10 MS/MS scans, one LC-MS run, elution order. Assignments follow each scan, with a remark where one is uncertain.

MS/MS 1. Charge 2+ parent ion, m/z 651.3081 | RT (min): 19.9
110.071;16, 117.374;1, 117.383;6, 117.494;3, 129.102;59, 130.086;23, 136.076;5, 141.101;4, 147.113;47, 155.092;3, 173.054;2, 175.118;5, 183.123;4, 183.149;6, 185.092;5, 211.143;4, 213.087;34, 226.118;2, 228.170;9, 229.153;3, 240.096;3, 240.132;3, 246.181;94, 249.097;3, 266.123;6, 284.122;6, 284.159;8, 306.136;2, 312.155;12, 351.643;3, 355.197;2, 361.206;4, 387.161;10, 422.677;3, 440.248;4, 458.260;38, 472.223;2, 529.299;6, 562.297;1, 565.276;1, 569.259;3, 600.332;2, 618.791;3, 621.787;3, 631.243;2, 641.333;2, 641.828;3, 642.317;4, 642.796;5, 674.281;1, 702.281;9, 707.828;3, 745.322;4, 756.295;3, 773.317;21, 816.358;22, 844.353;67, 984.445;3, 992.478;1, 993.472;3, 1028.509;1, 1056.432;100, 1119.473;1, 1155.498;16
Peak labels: y1 +K (147.113) | y2 +V (246.181) | y3 +D (361.206) | y4 +P (458.260) | y5 +A (529.299) | y6 +A (600.332) | b1 +[+26.0157]-R (183.123) | b5 (631.243) | b6 +A (702.281) | b6^2+ (351.643) | b7 +A (773.317) | b7^2+ (387.161) | b8 +A (844.353) | b8^2+ (422.677) | b10 +PD (1056.432) | b11 +V (1155.498) | y1-H2O (129.102) | y1-NH3 (130.086) | y2-H2O (228.170) | y2-NH3 (229.153) | y4-H2O (440.248) | b7-NH3 (756.295) | a6 (674.281) | a7 (745.322) | a8 (816.358) | prec-NH3^2+ (642.796) | int. PD-CO (185.092) | int. PD (213.087) | int. AAP (240.132) | int. APD (284.122) | int. PDV (312.155)
Peptide: [+26.0157]-RAC[+57.0215]GC[+57.0215]AAAPDVK (prob. 80%); else other (prob. 20%)

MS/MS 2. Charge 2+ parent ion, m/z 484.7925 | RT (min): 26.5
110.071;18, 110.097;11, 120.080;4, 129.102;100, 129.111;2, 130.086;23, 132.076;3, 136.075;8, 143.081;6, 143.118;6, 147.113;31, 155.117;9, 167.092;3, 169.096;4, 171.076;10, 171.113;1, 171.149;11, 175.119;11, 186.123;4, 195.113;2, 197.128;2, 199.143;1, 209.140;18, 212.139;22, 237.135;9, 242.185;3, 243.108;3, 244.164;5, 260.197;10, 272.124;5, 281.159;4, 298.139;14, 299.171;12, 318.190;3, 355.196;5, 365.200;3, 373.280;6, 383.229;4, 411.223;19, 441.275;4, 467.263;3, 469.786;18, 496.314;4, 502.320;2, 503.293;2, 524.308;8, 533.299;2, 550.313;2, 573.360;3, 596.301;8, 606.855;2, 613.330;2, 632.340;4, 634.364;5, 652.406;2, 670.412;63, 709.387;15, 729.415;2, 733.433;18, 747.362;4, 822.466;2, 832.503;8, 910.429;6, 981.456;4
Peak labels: y1 +K (147.113) | y2 +L (260.197) | y3 +L (373.280) | y4 +E (502.320) | y5 +A (573.360) | y6 +P (670.412) | b2 +[+26.0157]-SG (171.076) | b3 +K (299.171) | b5 +PA (467.263) | b6 +E (596.301) | b7 +L (709.387) | b7^2+ (355.196) | b8 +L (822.466) | y1-H2O (129.102) | y1-NH3 (130.086) | y2-H2O (242.185) | y6-H2O (652.406) | b3-H2O (281.159) | a2 (143.081) | int. PAE (298.139) | int. PAEL (411.223) | int. PAELL (524.308)
Peptide: [+26.0157]-SGKPAELLK (prob. 50%); else other (prob. 50%)

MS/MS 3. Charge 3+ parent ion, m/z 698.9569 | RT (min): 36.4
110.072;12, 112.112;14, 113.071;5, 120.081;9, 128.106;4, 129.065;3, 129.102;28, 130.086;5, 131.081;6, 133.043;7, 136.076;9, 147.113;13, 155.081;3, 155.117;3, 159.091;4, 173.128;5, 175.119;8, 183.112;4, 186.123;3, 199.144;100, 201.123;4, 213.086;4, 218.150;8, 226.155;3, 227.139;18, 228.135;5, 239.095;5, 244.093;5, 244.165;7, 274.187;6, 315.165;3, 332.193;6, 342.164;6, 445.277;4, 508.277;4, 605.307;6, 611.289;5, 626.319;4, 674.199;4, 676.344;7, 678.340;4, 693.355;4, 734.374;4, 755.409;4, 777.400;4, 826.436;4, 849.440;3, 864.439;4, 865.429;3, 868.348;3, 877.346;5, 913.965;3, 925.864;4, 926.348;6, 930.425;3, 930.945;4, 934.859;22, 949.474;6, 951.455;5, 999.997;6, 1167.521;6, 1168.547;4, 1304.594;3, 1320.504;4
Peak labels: y1 +K (147.113) | y2 +A (218.150) | y3 +N (332.193) | y4 +L (445.277) | y5 +C[+57.0215] (605.307) | y6 +A (676.344) | y7 +T (777.400) | y9 +SS (951.455) | y11 +SE (1167.521) | y12 +H (1304.594) | y15^2+ +EC[+57.0215]C[+57.0215] (877.346) | y16^2+ +D (934.859) | b2 +[+26.0157]-SL (227.139) | b3 +D (342.164) | y1-H2O (129.102) | y1-NH3 (130.086) | y2-NH3 (201.123) | y3-NH3 (315.165) | y15-H2O^2+ (868.348) | y16-H2O^2+ (925.864) | y16-NH3^2+ (926.348) | a2 (199.144) | int. LN (228.135) | immonium H (110.072) | immonium C(cam) (133.043)
Peptide: [+26.0157]-SLDEC[+57.0215]C[+57.0215]HSESSTAC[+57.0215]LNAK (prob. 80%); else other (prob. 20%)

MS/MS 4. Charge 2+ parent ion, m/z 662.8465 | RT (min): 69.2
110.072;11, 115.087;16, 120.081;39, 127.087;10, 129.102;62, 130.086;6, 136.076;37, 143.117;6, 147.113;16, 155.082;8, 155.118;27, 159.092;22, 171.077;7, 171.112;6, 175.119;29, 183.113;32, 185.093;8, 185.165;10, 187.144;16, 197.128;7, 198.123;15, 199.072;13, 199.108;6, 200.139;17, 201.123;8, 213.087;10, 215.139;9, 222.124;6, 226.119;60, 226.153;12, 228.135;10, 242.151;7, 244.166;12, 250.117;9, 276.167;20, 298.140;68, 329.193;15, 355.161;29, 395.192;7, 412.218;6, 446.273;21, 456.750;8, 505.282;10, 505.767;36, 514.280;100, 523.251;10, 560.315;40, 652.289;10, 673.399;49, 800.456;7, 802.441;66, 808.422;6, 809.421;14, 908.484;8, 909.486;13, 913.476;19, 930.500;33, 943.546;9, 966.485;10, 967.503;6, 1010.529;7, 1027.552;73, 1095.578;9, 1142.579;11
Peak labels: y1 +R (175.119) | y2 +T (276.167) | y4 +GI (446.273) | y5 +N (560.315) | y6 +L (673.399) | y7 +E (802.441) | y8 +Q (930.500) | y9 +P (1027.552) | y9^2+ (514.280) | y10 +D (1142.579) | b2 +[+26.0157]-VG (183.113) | b3 +D (298.140) | b4 +P (395.192) | b5 +Q (523.251) | b6 +E (652.289) | y8-NH3 (913.476) | y8-H2O^2+ (456.750) | y9-NH3 (1010.529) | y9-NH3^2+ (505.767) | a2 (155.118) | int. GI-CO (143.117) | int. GI (171.112) | int. DP-CO (185.093) | int. IT-CO (187.144) | int. IT-H2O (197.128) | int. PQ-CO (198.123) | int. LN-CO (200.139) | int. DP (213.087) | int. IT (215.139) | int. PQ (226.119) | int. LN (228.135) | int. PQE (355.161)
Peptide: [+26.0157]-VGDPQELNGITR (prob. 90%)

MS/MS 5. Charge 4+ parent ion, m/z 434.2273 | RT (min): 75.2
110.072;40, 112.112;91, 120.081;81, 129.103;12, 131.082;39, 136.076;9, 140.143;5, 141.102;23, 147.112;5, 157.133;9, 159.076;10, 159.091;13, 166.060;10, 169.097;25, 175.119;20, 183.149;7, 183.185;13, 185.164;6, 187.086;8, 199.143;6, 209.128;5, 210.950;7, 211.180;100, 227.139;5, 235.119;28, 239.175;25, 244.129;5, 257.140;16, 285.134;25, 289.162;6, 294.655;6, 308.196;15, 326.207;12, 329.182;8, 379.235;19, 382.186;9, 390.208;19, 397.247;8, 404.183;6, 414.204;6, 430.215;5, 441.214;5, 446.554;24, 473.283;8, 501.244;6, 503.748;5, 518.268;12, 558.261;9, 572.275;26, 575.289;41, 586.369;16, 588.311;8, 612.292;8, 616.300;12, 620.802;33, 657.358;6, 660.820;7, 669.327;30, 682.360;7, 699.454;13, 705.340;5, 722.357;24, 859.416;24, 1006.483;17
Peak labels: y1 +R (175.119) | y2 +N (289.162) | y3 +T (390.208) | y4 +Q (518.268) | y5 +G (575.289) | y6 +F (722.357) | y7 +H (859.416) | y7^2+ (430.215) | y8 +F (1006.483) | y8^2+ (503.748) | y9^2+ +H (572.275) | y10^2+ +P (620.802) | y10^3+ (414.204) | y11^2+ +P (669.327) | y11^3+ (446.554) | b2 +[+26.0157]-VL (239.175) | b3 +S (326.207) | b4 +A (397.247) | y4-NH3 (501.244) | y5-NH3 (558.261) | y10-NH3^2+ (612.292) | y11-NH3^2+ (660.820) | b3-H2O (308.196) | b4-H2O (379.235) | a2 (211.180) | int. SA-CO (131.082) | int. AP-CO (141.102) | int. SA (159.076) | int. AP (169.097) | int. PH (235.119) | int. HF-CO (257.140) | int. HF (285.134) | int. PHF (382.186) | int. PPHFH (616.300) | immonium H (110.072) | immonium F (120.081)
Peptide: [+26.0157]-VLSAPPHFHFGQTNR (prob. 75%); else other (prob. 25%)

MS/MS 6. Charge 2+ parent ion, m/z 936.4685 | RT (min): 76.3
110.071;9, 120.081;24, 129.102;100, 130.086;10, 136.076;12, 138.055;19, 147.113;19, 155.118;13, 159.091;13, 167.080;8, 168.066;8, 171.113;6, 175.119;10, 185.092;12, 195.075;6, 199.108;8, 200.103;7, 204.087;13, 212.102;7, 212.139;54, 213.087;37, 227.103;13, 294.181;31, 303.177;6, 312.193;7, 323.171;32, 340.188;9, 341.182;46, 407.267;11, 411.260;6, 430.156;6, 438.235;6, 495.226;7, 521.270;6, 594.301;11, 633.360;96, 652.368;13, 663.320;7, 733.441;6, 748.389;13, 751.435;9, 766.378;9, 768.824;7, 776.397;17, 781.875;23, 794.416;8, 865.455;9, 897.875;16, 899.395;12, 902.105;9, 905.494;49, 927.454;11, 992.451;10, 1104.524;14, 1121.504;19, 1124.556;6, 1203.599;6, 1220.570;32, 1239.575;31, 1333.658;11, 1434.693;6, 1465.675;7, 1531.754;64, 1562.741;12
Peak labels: y1 +K (147.113) | y2 +F (294.181) | y3 +L (407.267) | y5 +PE (633.360) | y6 +D (748.389) | y8 +ED (992.451) | y9 +E (1121.504) | y10 +V (1220.570) | y11 +I (1333.658) | y12 +T (1434.693) | y13 +P (1531.754) | y13^2+ (766.378) | b2 +[+26.0157]-EG (213.087) | b3 +K (341.182) | b4 +P (438.235) | b6 +TI (652.368) | b7 +V (751.435) | b10 +EED (1124.556) | b11 +D (1239.575) | b13 +PE (1465.675) | y1-H2O (129.102) | y1-NH3 (130.086) | b2-H2O (195.075) | b3-H2O (323.171) | b5-H2O (521.270) | a2 (185.092) | prec-H2O^2+ (927.454) | int. PT-CO (171.113) | int. PT (199.108) | int. PE (227.103) | int. PTI (312.193) | int. PEL (340.188) | int. PTIV (411.260) | immonium F (120.081)
Peptide: [+26.0157]-EGKPTIVEEDDPELFK (prob. 80%); else other (prob. 20%)

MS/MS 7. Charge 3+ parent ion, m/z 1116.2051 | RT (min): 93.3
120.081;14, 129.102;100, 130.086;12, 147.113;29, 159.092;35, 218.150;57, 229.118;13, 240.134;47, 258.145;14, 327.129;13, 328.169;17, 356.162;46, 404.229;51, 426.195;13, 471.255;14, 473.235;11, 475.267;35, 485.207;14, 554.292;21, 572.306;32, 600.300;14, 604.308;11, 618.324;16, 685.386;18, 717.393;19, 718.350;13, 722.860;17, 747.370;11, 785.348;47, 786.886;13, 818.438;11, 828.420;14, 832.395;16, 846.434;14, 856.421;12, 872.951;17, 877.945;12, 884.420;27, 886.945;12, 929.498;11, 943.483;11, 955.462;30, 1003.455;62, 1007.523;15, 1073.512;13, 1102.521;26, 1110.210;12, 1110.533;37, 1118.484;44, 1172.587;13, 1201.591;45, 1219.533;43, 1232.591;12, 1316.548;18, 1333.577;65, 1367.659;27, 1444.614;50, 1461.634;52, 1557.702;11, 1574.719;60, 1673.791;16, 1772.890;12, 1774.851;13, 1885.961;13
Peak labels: y1 +K (147.113) | y2 +A (218.150) | y3 +W (404.229) | y4 +A (475.267) | y5 +E (604.308) | y6 +N (718.350) | y7 +N (832.395) | y9 +GN (1003.455) | y10 +D (1118.484) | y11 +T (1219.533) | y12 +N (1333.577) | y13 +Q (1461.634) | y14 +I (1574.719) | y16 +TV (1774.851) | y19^2+ +KDQ (1073.512) | y25^2+ (1367.659) | b3 +C[+39.9949]LV (356.162) | b4 +E (485.207) | b7 +KGD (785.348) | b8 +V (884.420) | b9 +A (955.462) | b10 +F (1102.521) | b11 +V (1201.591) | b13^2+ +KD (722.860) | b14^2+ +Q (786.886) | b16 +TV (1772.890) | b16^2+ (886.945) | b17 +I (1885.961) | b17^2+ (943.483) | b18^2+ +Q (1007.523) | b21^2+ +NTD (1172.587) | y1-H2O (129.102) | y1-NH3 (130.086) | y12-NH3 (1316.548) | y13-NH3 (1444.614) | y14-NH3 (1557.702) | b16-H2O^2+ (877.945) | a3 (328.169) | a8 (856.421) | prec-H2O^3+ (1110.210) | prec-NH3^3+ (1110.533) | int. VE (229.118) | int. EK-H2O (240.134) | int. EK (258.145) | int. VKDQ (471.255) | int. KDQT (473.235) | immonium F (120.081) | immonium W (159.092)
Peptide: C[+39.9949]LVEKGDVAFVKDQTVIQNTDGNNNEAWAK (prob. 70%); else other (prob. 30%)

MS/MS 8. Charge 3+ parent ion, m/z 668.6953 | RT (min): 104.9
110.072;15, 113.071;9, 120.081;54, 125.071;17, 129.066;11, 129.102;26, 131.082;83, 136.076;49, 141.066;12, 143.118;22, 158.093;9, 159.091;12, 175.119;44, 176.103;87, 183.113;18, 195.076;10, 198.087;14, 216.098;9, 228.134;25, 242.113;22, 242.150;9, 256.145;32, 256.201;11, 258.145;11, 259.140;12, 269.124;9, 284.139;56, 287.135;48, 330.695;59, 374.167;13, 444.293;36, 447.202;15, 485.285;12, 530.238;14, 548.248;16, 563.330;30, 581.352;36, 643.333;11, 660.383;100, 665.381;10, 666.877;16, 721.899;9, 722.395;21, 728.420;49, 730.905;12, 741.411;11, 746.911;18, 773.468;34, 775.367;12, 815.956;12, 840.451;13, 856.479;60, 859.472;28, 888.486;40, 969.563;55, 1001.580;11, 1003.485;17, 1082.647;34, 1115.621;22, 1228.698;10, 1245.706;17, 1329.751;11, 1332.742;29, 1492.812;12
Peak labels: y1 +R (175.119) | y4 +GLV (444.293) | y5 +H (581.352) | y6 +F (728.420) | y7 +Q (856.479) | y8 +L (969.563) | y8^2+ (485.285) | y9 +L (1082.647) | y10 +Y (1245.706) | y11 +S (1332.742) | y11^2+ (666.877) | y12^2+ +Q (730.905) | y14^2+ +GL (815.956) | y15^2+ +S (859.472) | b2 +[+57.0215]-TQ (287.135) | b3 +S (374.167) | y1-NH3 (158.093) | y12-H2O^2+ (721.899) | y12-NH3^2+ (722.395) | b2-H2O (269.124) | a1 (131.082) | a2 (259.140) | int. QS-H2O (198.087) | int. QS (216.098) | int. LQ (242.150) | int. SGL (258.145) | immonium H (110.072) | immonium F (120.081) | immonium Y (136.076)
Peptide: [+57.0215]-TQSGLQSYLLQFHGLVR (prob. 70%); else other (prob. 30%)

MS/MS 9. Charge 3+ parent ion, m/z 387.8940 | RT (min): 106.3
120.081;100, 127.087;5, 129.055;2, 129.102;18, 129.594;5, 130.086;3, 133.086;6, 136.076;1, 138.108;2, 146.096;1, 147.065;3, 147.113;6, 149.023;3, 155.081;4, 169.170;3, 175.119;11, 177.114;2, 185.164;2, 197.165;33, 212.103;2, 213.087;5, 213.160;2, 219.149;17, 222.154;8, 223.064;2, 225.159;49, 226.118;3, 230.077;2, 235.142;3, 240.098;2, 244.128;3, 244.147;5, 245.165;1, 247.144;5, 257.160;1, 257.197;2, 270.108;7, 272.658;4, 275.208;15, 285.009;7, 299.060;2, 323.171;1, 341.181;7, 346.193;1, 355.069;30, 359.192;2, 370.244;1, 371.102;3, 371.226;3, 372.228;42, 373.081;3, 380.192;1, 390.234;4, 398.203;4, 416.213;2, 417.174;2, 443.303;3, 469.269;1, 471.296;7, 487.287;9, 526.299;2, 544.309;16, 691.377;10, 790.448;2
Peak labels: y1 +K (147.113) | y2 +K (275.208) | y2^2+ (138.108) | y3 +D (390.234) | y4 +P (487.287) | y4^2+ (244.147) | y5 +G (544.309) | y5^2+ (272.658) | y6 +F (691.377) | y6^2+ (346.193) | y7 +V (790.448) | b2 +[+26.0157]-VV (225.159) | b3 +F (372.228) | b4 +V (471.296) | y1-H2O (129.102) | y1-NH3 (130.086) | y2-H2O (257.197) | y2-NH3^2+ (129.594) | y4-H2O^2+ (235.142) | y5-H2O (526.299) | a2 (197.165) | a4 (443.303) | int. GP-CO (127.087) | int. GP (155.081) | int. PD (213.087) | int. VF-CO (219.149) | int. DK (244.128) | int. VF (247.144) | int. GPD (270.108) | int. PDK (341.181) | int. GPDK (398.203) | int. FGPD (417.174) | immonium F (120.081)
Peptide: [+26.0157]-VVFVFGPDKK (prob. 85%); else other (prob. 15%)

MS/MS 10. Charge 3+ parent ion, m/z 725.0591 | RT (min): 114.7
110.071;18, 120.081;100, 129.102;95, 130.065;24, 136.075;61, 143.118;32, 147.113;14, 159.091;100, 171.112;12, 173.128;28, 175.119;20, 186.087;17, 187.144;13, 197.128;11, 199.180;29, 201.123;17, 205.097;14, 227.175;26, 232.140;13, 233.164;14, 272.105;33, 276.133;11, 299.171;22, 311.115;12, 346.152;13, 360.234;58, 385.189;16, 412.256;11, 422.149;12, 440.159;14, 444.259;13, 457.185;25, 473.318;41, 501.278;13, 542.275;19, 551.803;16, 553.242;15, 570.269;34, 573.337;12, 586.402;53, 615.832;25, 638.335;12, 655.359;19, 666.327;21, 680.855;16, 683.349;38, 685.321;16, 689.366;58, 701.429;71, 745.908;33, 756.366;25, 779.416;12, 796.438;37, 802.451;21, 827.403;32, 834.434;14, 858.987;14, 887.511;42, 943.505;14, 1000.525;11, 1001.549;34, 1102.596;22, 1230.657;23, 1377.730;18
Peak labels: y1 +K (147.113) | y3 +GR (360.234) | y4 +I (473.318) | y5 +L (586.402) | y6 +D (701.429) | y7 +W (887.511) | y7^2+ (444.259) | y8 +N (1001.549) | y8^2+ (501.278) | y9 +T (1102.596) | y9^2+ (551.803) | y11 +GA (1230.657) | y11^2+ (615.832) | y12 +F (1377.730) | y12^2+ (689.366) | y13^2+ +I (745.908) | y14^2+ +L (802.451) | y15^2+ +L (858.987) | b2 +C[+39.9949]K (272.105) | b4 +GQ (457.185) | b5 +L (570.269) | b6 +L (683.349) | b7 +I (796.438) | b8 +F (943.505) | b9 +G (1000.525) | y1-H2O (129.102) | y12-NH3^2+ (680.855) | b3-H2O (311.115) | b4-NH3 (440.159) | b5-NH3 (553.242) | b6-NH3 (666.327) | b7-NH3 (779.416) | a5 (542.275) | a6 (655.359) | int. IG-CO (143.118) | int. IG (171.112) | int. GQ (186.087) | int. LL-CO (199.180) | int. FG (205.097) | int. LL (227.175) | int. FGA (276.133) | int. GQL (299.171) | int. GQLL (412.256) | immonium F (120.081) | immonium W (159.091)
Peptide: C[+39.9949]KGQLLIFGATNWDLIGRK (prob. 75%); else other (prob. 25%)

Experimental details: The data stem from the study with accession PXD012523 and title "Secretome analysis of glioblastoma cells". The sample was prepared from Homo sapiens. Sample details: strain: LN308 glioblastoma cell line; material: conditioned medium (secretome); medium: serum-free DMEM; extract: ethanol-precipitated proteins, tryptic digest. The sample was digested using trypsin. Instrument used: Q Exactive. Fragmentation used: HCD.